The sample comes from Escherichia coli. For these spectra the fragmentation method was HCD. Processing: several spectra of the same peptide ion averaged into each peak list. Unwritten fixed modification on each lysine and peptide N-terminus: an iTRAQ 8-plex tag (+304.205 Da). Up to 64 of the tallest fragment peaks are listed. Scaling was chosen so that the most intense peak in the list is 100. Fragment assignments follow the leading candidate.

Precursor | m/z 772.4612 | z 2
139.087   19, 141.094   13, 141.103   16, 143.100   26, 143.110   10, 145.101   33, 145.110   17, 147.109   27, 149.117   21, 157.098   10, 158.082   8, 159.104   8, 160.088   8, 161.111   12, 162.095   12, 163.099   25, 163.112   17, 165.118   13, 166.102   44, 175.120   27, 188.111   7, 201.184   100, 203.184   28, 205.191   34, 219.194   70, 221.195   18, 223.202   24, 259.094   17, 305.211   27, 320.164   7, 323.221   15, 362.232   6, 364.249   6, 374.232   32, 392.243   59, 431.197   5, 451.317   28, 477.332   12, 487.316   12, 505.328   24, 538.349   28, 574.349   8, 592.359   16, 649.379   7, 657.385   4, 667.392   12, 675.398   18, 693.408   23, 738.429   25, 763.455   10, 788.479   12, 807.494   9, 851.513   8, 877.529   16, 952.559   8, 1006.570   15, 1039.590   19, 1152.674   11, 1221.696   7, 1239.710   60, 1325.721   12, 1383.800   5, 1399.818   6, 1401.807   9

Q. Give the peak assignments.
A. 451.317 is y1 +K, 538.349 is y2 +S, 667.392 is y3 +E, 738.429 is y4 +A, 851.513 is y5 +I, 952.559 is y6 +T, 1039.590 is y7 +S, 1152.674 is y8 +I, 392.243 is b1 +S, 505.328 is b2 +I, 592.359 is b3 +S, 693.408 is b4 +T, 877.529 is b6 +IA, 1006.570 is b7 +E, 649.379 is y3-H2O, 487.316 is b2-H2O, 574.349 is b3-H2O, 675.398 is b4-H2O, 788.479 is b5-H2O, 364.249 is a1, 477.332 is a2, 763.455 is precursor-H2O++, 305.211 is whole tag

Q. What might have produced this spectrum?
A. SISTIAESK
Est. probability: 0.99

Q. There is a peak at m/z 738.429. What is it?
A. That peak, m/z 738.429, is y4: the last 4 residues (AESK), charge 1+.

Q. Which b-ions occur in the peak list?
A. b1, b2, b3, b4, b6 and b7.

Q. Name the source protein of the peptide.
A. Glutamate decarboxylase beta (gadB, P69910), residues 22 to 30.

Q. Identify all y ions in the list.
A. y1, y2, y3, y4, y5, y6, y7 and y8.